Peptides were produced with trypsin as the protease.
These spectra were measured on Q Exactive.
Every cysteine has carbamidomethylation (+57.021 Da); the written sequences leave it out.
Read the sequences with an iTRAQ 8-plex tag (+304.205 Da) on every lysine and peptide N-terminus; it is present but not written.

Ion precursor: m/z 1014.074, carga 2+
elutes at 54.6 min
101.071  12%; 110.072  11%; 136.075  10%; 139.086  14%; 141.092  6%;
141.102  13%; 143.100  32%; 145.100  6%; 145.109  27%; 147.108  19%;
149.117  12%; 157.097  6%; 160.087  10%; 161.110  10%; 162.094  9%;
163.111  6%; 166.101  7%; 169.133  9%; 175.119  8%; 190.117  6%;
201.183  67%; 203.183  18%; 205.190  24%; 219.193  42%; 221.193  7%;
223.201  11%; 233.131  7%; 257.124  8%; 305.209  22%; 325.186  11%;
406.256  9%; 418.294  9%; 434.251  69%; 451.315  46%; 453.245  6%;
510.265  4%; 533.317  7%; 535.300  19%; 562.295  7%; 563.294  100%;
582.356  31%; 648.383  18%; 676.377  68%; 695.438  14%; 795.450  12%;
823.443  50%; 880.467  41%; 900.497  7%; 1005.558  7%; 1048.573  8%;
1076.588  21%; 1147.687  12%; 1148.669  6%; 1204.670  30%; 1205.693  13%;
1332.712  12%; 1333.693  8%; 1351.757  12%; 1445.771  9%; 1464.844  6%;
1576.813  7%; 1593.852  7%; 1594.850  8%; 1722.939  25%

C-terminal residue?
That is lysine (K).

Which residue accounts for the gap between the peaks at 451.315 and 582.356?
Delta = 131.041; match: methionine (M) (residue mass 131.040).

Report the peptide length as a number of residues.
12 residues long.

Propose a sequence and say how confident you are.
1. EEIFGPVQQIMK (confidence 99%)

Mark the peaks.
101.071 (immonium Q); 257.124 (int(QQ)); 305.209 (cleaved tag); 325.186 (int(PVQ)); 406.256 (a1+); 434.251 (b1+); 451.315 (y1+); 453.245 (int(PVQQ)); 535.300 (a2+); 563.294 (b2+); 582.356 (y2+); 648.383 (a3+); 676.377 (b3+); 695.438 (y3+); 795.450 (a4+); 823.443 (b4+); 880.467 (b5+); 1005.558 (p-NH3++); 1076.588 (b7+); 1147.687 (y7+); 1332.712 (b9+); 1351.757 (y9+); 1445.771 (b10+); 1464.844 (y10+); 1576.813 (b11+)

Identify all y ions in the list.
y1, y2, y3, y7, y9 and y10.

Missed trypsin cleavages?
No, none.